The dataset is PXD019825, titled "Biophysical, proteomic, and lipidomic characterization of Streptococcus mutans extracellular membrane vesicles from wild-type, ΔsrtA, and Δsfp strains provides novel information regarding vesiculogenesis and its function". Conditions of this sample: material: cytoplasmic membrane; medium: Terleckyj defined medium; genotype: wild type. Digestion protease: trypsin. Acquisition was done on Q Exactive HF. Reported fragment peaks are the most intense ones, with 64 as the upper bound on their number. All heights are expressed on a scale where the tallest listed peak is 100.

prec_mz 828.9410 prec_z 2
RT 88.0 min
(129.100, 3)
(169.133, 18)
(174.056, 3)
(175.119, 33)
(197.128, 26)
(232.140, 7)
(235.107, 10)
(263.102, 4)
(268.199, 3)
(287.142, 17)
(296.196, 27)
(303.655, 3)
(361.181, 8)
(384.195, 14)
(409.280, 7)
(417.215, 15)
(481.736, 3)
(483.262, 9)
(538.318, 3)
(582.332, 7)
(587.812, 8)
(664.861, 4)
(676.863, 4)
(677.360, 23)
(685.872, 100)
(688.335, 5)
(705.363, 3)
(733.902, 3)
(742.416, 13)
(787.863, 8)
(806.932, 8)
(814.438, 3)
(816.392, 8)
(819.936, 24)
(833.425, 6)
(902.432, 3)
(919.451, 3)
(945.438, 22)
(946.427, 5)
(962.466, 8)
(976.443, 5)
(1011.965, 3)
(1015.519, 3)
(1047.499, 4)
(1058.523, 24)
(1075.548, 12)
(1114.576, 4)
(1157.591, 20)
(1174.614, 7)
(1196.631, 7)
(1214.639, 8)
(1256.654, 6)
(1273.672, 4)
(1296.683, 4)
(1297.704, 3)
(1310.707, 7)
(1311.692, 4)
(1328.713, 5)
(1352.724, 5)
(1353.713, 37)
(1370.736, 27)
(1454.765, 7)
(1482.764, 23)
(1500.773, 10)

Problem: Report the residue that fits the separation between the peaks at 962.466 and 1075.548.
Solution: A residue mass of 113.084, that of leucine or isoleucine (L/I), matches the observed gap of 113.082.

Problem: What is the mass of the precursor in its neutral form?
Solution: 1655.867 Da, i.e. (m/z − 1.00728) × 2.

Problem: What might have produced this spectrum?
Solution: (ac)-MIPVVIEQTSRGER
ID confidence: confident, 99%

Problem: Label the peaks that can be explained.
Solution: 169.133 (int(PV-28)) | 174.056 (b(1)) | 175.119 (y(1)) | 197.128 (int(PV)) | 287.142 (b(2)) | 296.196 (int(PVV)) | 361.181 (y(3)) | 384.195 (b(3)) | 409.280 (int(IPVV)) | 417.215 (y(7)^2+) | 481.736 (y(8)^2+) | 483.262 (b(4)) | 582.332 (b(5)) | 587.812 (y(10)^2+) | 676.863 (y(12)-18^2+) | 677.360 (b(12)^2+) | 685.872 (y(12)^2+) | 688.335 (y(6)-17) | 705.363 (y(6)) | 733.902 (y(13)-17^2+) | 742.416 (y(13)^2+) | 816.392 (y(7)-17) | 819.936 (precursor-18^2+) | 833.425 (y(7)) | 945.438 (y(8)-17) | 962.466 (y(8)) | 1058.523 (y(9)-17) | 1075.548 (y(9)) | 1157.591 (y(10)-17) | 1174.614 (y(10)) | 1256.654 (y(11)-17) | 1273.672 (y(11)) | 1352.724 (y(12)-18) | 1353.713 (b(12)) | 1370.736 (y(12)) | 1454.765 (a(13)) | 1482.764 (b(13))